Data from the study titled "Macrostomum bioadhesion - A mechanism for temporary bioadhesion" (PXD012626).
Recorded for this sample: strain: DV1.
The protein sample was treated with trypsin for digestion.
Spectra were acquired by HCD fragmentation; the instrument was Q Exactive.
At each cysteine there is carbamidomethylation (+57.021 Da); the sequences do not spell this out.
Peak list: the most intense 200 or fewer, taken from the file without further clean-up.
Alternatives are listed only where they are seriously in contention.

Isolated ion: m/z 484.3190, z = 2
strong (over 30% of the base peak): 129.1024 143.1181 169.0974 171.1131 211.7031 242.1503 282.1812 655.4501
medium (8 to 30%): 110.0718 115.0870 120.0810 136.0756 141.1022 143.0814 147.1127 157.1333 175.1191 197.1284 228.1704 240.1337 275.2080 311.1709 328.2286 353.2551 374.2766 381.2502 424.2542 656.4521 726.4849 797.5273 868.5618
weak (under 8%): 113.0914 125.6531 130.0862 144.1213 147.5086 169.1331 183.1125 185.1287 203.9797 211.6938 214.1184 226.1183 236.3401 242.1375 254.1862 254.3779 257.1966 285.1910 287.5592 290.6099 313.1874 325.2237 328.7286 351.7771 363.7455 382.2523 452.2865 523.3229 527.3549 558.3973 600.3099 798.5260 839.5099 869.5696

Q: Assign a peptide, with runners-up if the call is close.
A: {"VAAAPAIVKK": 0.99}

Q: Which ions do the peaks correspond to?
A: internal AA-CO (115.0870), y1-H2O (129.1024), y1-NH3 (130.0862), internal AP-CO (141.1022), internal AA (143.0814), a2 (143.1181), a2 iso1 (144.1213), y1 (147.1127), internal AI-CO (157.1333), internal AP (169.0974), b2 (171.1131), internal AI (185.1287), internal AAA (214.1184), internal VK (228.1704), internal AAP (240.1337), b3 (242.1503), y2-H2O (257.1966), y2 (275.2080), internal PAI (282.1812), a4 (285.1910), internal AAAP (311.1709), b4 (313.1874), y6^2 (328.2286), y6^2 iso1 (328.7286), y7^2 (363.7455), y3 (374.2766), internal PAIV (381.2502), internal PAIV iso1 (382.2523), y5 (558.3973), y6 (655.4501), y6 iso1 (656.4521), y7 (726.4849), y8 (797.5273), y8 iso1 (798.5260), y9 (868.5618), y9 iso1 (869.5696)

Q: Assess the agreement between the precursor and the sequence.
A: The computed m/z is 484.3186; the error is therefore +0.9 ppm.

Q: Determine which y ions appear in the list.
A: y1, y2, y3, y5, y6, y7, y8 and y9.

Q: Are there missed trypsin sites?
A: 1, C-terminal to K9.

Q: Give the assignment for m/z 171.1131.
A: The signal at m/z 171.1131 corresponds to b2, namely the first 2 residues (VA), charge 1+.